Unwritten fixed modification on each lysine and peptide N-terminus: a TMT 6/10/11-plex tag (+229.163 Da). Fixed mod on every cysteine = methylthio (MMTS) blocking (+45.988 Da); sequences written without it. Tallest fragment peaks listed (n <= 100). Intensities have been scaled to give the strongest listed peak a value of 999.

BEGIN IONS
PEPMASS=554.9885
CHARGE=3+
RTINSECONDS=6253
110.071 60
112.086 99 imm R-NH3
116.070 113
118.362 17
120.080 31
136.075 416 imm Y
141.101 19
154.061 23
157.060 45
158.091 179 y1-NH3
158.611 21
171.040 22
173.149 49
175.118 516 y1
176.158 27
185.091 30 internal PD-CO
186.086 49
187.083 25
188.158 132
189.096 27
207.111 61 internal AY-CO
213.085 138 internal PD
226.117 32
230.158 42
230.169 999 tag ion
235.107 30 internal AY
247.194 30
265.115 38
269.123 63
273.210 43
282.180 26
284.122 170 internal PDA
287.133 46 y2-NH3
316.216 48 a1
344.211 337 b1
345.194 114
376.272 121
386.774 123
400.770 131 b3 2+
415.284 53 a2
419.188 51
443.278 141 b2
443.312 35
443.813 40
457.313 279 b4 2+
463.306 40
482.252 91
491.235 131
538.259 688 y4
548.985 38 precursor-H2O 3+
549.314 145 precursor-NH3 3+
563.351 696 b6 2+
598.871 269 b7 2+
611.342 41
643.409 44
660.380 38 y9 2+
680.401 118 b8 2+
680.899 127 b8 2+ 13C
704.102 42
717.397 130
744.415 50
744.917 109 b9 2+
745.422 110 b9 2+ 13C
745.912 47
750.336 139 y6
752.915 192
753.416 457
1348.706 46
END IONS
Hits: {"NVKLPDAYER": 0.99}
Modifications: only the fixed ones
Calculated monoisotopic mass: 1661.9507 Da
Share of listed intensity explained: 69%
Cleavages seen: 8 of 9
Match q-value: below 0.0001
Precursor neutral mass: 1661.944 Da

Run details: Species in the dataset: Mus musculus and Rattus norvegicus. The enzyme used for digestion was trypsin. Note that the instrument was Q Exactive HF.